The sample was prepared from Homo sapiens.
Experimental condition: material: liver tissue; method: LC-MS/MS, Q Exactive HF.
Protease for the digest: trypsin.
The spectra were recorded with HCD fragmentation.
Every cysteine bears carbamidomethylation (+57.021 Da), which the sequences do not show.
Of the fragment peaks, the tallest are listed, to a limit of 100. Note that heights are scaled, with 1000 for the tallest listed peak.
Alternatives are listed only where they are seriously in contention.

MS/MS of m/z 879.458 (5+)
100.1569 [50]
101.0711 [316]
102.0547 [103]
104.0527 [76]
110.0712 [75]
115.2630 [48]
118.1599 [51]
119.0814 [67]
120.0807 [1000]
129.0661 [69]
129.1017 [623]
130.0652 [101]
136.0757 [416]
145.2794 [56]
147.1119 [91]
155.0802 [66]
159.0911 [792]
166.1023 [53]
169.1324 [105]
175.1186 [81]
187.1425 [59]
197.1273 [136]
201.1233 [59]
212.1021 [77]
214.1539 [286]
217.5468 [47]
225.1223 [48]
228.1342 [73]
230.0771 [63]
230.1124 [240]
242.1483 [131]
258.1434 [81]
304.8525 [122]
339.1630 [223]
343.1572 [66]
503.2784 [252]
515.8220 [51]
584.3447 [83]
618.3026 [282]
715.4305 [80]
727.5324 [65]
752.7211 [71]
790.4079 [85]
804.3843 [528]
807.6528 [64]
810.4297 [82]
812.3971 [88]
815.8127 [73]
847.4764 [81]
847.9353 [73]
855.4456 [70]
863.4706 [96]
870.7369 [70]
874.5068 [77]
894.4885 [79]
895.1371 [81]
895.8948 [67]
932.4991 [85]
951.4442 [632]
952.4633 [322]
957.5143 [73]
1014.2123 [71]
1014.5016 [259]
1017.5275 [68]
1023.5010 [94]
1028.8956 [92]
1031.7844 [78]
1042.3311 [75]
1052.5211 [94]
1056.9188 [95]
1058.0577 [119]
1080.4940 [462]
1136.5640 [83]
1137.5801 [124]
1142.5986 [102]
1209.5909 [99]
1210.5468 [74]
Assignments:
mz,ion
147.1119,y1
503.2784,y4
618.3026,y5
804.3843,y6
951.4442,y7
1080.4940,y8
855.4456,y21(3+)
242.1483,b2
129.1017,y1-H2O
258.1434,y2-H2O
130.0652,y2-NH3(2+)
225.1223,b2-NH3
339.1630,b3-NH3
1023.5010,b18-NH3(2+)
101.0711,a1
214.1539,a2
155.0802,GP internal
169.1324,PV-CO internal
197.1273,PV internal
201.1233,VT internal
212.1021,TQ-H2O internal
228.1342,LN internal
230.0771,DN internal
230.1124,TQ internal
343.1572,LDN internal
102.0547,immonium E
120.0807,immonium F
159.0911,immonium W
Match: QLNLKLLDNWDSVTSTFSKLREQLGPVTQEFWDNLEK with an M+1 precursor
Confidence in the match: 0.60
Lower-ranked matches: -